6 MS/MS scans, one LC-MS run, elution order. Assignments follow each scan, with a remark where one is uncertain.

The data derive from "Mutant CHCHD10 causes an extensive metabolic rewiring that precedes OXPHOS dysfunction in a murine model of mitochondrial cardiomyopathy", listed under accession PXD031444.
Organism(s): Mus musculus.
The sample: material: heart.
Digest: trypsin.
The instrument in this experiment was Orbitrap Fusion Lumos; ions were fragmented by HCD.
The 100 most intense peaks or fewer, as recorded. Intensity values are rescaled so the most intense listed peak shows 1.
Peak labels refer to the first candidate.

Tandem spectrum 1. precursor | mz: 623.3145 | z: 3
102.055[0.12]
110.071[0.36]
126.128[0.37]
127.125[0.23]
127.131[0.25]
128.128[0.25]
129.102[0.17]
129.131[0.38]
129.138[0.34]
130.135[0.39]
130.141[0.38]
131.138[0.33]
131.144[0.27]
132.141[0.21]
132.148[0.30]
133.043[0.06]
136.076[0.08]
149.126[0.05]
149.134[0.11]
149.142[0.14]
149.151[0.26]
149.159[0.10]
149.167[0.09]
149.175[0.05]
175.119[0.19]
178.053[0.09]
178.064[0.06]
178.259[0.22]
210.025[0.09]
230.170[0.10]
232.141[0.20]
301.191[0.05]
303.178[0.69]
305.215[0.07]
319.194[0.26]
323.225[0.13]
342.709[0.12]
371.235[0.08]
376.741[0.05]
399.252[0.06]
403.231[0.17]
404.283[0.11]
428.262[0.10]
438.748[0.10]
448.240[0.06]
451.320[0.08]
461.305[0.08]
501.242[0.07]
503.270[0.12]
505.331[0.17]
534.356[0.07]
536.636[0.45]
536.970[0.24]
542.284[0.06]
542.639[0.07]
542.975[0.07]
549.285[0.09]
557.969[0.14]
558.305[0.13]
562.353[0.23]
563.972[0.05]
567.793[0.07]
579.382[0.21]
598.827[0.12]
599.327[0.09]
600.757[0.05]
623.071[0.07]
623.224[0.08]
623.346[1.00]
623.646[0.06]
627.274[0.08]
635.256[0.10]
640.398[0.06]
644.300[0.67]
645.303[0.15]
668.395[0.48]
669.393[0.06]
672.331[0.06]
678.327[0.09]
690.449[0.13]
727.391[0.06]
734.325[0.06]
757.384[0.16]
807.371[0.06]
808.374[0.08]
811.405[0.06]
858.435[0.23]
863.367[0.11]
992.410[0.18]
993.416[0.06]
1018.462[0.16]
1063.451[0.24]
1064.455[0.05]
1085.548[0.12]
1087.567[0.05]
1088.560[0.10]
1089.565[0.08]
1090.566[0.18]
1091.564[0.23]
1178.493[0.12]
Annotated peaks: y1 (175.12), y2 (303.18), y5 (644.30), y6 (757.38), y7 (858.44), y8 (1018.46), y9 (1178.49), b4 (690.45), y5-NH3 (627.27), imm. E (102.06), imm. C(cam) (133.04), whole tag (305.22), tag reporter (126.13), tag reporter (127.13), tag reporter (127.13), tag reporter (128.13), tag reporter (129.13), tag reporter (129.14), tag reporter (130.14), tag reporter (130.14), tag reporter (131.14), tag reporter (131.14), tag reporter (132.14), tag reporter (132.15), y5 13C (645.30)
Call: VGTK[TMTpro]C[Carbamidomethyl]C[Carbamidomethyl]TLPEDQR (prob. 99%)
Error: -1.9 ppm | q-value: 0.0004 | Neutral mass: 1866.922 Da

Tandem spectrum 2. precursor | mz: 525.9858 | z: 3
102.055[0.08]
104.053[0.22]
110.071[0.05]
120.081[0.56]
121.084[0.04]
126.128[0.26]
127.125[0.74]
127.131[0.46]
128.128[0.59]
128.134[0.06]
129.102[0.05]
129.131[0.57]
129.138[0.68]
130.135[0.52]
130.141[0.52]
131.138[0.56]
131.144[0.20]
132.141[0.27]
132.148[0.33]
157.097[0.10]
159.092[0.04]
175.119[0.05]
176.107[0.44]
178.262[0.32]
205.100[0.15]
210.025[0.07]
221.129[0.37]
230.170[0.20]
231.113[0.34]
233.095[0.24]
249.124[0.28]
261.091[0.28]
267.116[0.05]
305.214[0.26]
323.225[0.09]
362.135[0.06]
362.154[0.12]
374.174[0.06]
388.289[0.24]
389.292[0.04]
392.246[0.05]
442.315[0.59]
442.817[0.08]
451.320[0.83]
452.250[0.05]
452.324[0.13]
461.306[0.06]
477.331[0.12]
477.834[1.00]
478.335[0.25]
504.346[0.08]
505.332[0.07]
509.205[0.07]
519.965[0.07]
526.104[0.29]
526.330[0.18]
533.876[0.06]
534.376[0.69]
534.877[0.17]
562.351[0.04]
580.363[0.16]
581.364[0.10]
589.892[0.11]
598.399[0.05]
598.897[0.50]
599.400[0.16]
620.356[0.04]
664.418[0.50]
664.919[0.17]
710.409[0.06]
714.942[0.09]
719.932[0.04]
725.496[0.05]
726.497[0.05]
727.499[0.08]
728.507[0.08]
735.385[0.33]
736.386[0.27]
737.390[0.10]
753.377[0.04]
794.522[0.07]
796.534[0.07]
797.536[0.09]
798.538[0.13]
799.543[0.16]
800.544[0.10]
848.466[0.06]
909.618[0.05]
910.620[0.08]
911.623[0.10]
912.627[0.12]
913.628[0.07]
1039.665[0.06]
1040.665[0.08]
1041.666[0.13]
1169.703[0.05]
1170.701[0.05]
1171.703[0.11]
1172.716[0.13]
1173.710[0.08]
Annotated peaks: y1 (451.32), y2++ (442.32), y3++ (477.83), y4++ (534.38), y5++ (598.90), y6++ (664.42), y7++ (714.94), b2 (249.12), b4 (509.21), y5-H2O++ (589.89), b2-H2O (231.11), b3-H2O (362.15), a2 (221.13), int. TM-CO (205.10), int. TM (233.10), int. ME (261.09), int. MEL (374.17), int. AK[TMTpro] (504.35), imm. E (102.06), imm. M (104.05), imm. F (120.08), whole tag (305.21), tag reporter (126.13), tag reporter (127.13), tag reporter (127.13), tag reporter (128.13), tag reporter (128.13), tag reporter (129.13), tag reporter (129.14), tag reporter (130.14), tag reporter (130.14), tag reporter (131.14), tag reporter (131.14), tag reporter (132.14), tag reporter (132.15), imm. F 13C (121.08), y2++ 13C (442.82), y1 13C (452.32), y3++ 13C (478.34), y4++ 13C (534.88), y5++ 13C (599.40), y6++ 13C (664.92)
Call: FTMELAK[TMTpro]K[TMTpro] (prob. 99%)
Error: +0.3 ppm | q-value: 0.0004 | Neutral mass: 1574.936 Da

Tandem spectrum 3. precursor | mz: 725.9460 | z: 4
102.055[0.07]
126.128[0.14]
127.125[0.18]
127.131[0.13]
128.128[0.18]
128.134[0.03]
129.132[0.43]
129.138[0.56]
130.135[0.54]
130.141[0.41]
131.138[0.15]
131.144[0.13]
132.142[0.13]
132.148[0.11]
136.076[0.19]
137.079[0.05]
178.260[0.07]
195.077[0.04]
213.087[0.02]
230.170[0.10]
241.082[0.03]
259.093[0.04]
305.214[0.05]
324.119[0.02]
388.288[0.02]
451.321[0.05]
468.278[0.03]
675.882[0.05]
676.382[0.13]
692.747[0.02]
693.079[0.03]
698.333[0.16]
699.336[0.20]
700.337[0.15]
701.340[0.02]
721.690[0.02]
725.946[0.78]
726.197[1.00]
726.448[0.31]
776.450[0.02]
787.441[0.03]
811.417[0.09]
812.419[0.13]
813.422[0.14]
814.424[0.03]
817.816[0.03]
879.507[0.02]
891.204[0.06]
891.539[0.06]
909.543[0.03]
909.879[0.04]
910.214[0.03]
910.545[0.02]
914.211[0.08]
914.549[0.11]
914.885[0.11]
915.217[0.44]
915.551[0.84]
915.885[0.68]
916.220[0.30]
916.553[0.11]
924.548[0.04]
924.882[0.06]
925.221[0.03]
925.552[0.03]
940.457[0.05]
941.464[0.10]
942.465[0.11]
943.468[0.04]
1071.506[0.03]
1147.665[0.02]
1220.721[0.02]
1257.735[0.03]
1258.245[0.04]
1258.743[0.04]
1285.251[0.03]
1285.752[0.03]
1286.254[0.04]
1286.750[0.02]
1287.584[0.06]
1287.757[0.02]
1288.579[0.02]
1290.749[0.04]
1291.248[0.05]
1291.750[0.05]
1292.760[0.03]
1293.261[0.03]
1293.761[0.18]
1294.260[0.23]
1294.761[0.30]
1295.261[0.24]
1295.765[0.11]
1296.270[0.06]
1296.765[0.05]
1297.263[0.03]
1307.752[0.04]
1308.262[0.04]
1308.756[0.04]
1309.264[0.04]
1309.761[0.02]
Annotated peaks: y1 (451.32), b8++ (787.44), b10++ (879.51), parent-NH3++++ (721.69), parent++++ (725.95), imm. E (102.06), whole tag (305.21), tag reporter (126.13), tag reporter (127.13), tag reporter (127.13), tag reporter (128.13), tag reporter (128.13), tag reporter (129.13), tag reporter (129.14), tag reporter (130.14), tag reporter (130.14), tag reporter (131.14), tag reporter (131.14), tag reporter (132.14), tag reporter (132.15), parent++++ 13C (726.20), parent++++ 13C2 (726.45)
Call: [TMTpro]-K[TMTpro]VESLQEEIAFLK[TMTpro]K[TMTpro] with a sodium ion in place of a proton (+21.982 Da); the site is not settled (prob. 40%)
Neutral mass: 2899.755 Da

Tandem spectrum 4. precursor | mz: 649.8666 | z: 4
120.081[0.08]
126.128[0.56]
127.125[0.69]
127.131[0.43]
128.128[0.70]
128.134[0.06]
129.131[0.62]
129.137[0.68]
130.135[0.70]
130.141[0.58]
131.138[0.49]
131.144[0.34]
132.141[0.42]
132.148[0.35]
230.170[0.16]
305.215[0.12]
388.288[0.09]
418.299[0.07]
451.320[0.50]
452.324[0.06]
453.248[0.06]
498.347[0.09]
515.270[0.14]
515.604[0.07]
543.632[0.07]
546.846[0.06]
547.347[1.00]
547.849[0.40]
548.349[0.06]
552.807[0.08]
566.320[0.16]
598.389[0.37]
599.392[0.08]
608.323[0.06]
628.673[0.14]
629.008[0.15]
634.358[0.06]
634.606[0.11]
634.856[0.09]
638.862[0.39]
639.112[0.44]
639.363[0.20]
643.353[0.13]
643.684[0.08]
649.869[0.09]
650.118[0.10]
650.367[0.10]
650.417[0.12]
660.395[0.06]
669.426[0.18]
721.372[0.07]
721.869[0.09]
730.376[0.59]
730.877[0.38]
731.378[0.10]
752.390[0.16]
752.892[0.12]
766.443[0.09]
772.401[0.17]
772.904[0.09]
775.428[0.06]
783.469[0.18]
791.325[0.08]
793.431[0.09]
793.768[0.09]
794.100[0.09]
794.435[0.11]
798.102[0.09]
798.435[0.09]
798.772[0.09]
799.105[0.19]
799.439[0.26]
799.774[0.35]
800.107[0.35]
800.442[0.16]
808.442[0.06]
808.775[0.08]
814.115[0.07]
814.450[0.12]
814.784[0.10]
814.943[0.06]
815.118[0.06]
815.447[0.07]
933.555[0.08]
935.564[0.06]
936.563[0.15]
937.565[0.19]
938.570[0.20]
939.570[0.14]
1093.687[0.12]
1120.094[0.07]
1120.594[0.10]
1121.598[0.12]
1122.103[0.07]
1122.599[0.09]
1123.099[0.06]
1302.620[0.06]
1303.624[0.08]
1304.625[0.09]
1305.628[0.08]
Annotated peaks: no ion series assigned
Call: unassigned
Neutral mass: 2595.437 Da

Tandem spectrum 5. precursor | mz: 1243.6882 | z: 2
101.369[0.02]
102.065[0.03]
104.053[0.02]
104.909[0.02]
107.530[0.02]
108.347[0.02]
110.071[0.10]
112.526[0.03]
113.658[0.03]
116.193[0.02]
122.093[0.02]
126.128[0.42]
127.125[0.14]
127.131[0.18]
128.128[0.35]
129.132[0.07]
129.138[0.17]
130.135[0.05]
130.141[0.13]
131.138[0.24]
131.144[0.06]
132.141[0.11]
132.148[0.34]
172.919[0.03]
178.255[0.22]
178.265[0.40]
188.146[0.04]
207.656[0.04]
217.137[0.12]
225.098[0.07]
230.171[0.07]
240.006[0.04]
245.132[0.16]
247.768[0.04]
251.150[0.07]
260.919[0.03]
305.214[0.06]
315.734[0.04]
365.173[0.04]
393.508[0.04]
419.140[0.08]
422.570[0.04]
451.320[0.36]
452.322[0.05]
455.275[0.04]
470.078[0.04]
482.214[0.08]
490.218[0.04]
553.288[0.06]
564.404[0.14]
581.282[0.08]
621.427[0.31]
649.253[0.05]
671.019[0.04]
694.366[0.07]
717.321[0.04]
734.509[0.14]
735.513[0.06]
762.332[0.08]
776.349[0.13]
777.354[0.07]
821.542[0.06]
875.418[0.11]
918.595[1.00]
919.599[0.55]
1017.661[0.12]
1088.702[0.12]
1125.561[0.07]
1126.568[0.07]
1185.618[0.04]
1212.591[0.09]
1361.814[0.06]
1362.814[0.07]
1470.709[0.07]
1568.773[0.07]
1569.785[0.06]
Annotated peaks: y1 (451.32), y2 (564.40), y3 (621.43), y4 (734.51), y5 (821.54), y6 (918.60), y7 (1017.66), y8 (1088.70), y10 (1361.81), b2 (245.13), b7 (776.35), b8 (875.42), b10 (1125.56), b11 (1212.59), b14 (1568.77), a2 (217.14), int. HS (225.10), int. LH (251.15), int. SSED (419.14), int. HSWA (482.21), imm. M (104.05), imm. H (110.07), whole tag (305.21), tag reporter (126.13), tag reporter (127.13), tag reporter (127.13), tag reporter (128.13), tag reporter (129.13), tag reporter (129.14), tag reporter (130.14), tag reporter (130.14), tag reporter (131.14), tag reporter (131.14), tag reporter (132.14), tag reporter (132.15), y1 13C (452.32), y4 13C (735.51), b7 13C (777.35), y6 13C (919.60), b10 13C (1126.57), y10 13C (1362.81), b14 13C (1569.79)
Call: MLISSEDVLHSWAVPSLGLK[TMTpro] (prob. 99%)
Error: +1.7 ppm | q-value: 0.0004 | Neutral mass: 2485.362 Da

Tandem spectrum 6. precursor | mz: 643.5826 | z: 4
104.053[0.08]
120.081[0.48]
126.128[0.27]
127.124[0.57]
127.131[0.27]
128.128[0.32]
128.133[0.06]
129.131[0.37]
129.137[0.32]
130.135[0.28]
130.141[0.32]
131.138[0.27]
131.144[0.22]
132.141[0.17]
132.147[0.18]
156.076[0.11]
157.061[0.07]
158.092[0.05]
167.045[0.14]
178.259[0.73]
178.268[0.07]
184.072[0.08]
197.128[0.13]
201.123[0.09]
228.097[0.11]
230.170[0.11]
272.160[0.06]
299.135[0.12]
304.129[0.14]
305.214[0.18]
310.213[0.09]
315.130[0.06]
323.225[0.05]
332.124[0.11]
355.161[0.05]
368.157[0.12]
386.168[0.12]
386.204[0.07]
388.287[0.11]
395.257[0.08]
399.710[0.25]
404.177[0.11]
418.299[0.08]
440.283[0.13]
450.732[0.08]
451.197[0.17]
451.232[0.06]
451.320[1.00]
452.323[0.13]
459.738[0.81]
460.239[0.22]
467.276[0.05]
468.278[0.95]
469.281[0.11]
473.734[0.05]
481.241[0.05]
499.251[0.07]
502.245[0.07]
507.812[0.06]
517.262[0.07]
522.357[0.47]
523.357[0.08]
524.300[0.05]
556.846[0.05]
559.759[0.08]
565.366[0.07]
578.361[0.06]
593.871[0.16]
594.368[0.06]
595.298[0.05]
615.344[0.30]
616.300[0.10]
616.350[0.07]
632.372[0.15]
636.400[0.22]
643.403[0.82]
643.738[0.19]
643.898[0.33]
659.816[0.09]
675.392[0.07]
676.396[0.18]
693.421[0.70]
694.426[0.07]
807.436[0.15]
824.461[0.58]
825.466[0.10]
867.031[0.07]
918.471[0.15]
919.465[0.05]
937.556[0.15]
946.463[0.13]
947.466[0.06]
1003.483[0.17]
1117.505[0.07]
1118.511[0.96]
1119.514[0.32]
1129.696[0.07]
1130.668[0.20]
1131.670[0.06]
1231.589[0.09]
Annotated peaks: y1 (451.32), y2 (522.36), y3 (636.40), y4 (693.42), y5 (824.46), b1 (468.28), b2 (615.34), b5 (946.46), b6 (1003.48), b7 (1118.51), b8 (1231.59), y4-NH3 (676.40), y5-NH3 (807.44), a1 (440.28), a5 (918.47), int. LS (201.12), int. SAI (272.16), int. FD[Dehydrated]S (332.12), imm. M (104.05), imm. F (120.08), whole tag (305.21), tag reporter (126.13), tag reporter (127.12), tag reporter (127.13), tag reporter (128.13), tag reporter (128.13), tag reporter (129.13), tag reporter (129.14), tag reporter (130.14), tag reporter (130.14), tag reporter (131.14), tag reporter (131.14), tag reporter (132.14), tag reporter (132.15), y1 13C (452.32), b1 13C (469.28), y2 13C (523.36), b2 13C (616.35), y4 13C (694.43), y5 13C (825.47), b5 13C (947.47), b7 13C (1119.51)
Call: [TMTpro]-YFD[Dehydrated]SFGDLSSASAIMGNAK[TMTpro] (prob. 55%) / [TMTpro]-YFDS[Dehydrated]FGDLSSASAIMGNAK[TMTpro] (prob. 35%)
Neutral mass: 2570.301 Da